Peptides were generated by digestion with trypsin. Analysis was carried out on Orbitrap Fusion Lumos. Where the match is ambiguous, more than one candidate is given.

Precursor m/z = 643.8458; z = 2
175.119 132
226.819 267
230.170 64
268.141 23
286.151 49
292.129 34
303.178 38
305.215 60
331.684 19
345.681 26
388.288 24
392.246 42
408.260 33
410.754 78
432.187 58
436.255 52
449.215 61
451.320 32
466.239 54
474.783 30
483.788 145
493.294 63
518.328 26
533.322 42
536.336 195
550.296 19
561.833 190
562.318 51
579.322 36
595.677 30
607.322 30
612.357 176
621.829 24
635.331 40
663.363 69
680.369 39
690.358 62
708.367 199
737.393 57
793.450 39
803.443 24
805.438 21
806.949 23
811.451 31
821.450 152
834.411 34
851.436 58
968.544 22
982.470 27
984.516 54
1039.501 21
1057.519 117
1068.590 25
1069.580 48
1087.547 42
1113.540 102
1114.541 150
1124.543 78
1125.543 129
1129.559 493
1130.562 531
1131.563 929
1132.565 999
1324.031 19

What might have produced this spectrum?
(+304.21)-MNGTIYQR [secure]

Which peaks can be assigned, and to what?
708.367 -> b4, 821.450 -> b5, 175.119 -> y1, 690.358 -> b4-H2O, 449.215 -> y3-NH3, 305.215 -> whole tag, 851.436 -> y7, 737.393 -> y6, 984.516 -> b6, 466.239 -> y3, 436.255 -> b1, 286.151 -> y2-NH3, 635.331 -> parent-NH3^2+, 793.450 -> a5, 680.369 -> y5, 303.178 -> y2, 579.322 -> y4, 834.411 -> y7-NH3, 408.260 -> a1, 607.322 -> b3, 803.443 -> b5-H2O, 550.296 -> b2, 331.684 -> y5-H2O^2+

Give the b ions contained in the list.
b1, b2, b3, b4, b5 and b6.

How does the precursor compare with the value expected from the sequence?
Calculation gives m/z 643.8459, hence an error of -0.2 ppm.